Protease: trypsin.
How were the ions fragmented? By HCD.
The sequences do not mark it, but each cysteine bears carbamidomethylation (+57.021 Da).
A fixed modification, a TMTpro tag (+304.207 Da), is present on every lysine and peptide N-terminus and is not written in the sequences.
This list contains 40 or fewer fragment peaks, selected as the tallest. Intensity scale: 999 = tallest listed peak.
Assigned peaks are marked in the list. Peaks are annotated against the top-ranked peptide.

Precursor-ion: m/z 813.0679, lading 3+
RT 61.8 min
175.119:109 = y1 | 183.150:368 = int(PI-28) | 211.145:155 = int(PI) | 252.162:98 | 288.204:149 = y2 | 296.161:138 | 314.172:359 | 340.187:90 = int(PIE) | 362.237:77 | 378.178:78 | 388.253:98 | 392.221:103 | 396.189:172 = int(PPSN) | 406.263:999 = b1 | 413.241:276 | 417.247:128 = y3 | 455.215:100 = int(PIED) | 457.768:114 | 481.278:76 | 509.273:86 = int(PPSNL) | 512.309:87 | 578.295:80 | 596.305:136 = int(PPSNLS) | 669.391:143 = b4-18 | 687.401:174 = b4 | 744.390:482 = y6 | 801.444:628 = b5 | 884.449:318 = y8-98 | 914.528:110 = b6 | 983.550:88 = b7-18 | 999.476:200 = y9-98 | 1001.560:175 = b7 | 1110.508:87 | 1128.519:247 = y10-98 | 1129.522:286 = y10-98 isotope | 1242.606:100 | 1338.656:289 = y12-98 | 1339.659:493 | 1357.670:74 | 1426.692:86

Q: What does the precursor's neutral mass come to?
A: 2436.182 Da, which is the difference m/z − 1.00728 multiplied by 3.

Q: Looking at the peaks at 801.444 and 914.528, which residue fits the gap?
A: Delta = 113.084; match: leucine or isoleucine (L/I) (residue mass 113.084).

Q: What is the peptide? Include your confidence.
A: TPPSNLSPIEDAS[Phospho]PTEELR
Reliability: very high

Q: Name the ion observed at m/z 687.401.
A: That's b4 at m/z 687.401, in other words the first 4 residues (TPPS), charge 1+.